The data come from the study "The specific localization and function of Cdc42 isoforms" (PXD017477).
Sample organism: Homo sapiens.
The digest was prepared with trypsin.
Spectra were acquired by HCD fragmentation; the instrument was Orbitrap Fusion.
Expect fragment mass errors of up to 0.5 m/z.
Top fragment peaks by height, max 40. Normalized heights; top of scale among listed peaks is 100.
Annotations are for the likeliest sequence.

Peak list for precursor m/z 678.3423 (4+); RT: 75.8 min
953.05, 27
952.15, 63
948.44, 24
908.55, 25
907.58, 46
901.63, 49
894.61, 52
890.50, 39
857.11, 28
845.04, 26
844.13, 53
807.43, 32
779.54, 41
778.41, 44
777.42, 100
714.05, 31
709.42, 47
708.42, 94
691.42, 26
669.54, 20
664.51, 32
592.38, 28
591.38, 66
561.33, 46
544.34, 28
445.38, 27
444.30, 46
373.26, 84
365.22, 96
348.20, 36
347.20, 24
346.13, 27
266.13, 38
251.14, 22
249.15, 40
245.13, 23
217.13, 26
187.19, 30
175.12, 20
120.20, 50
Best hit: no peptide assigned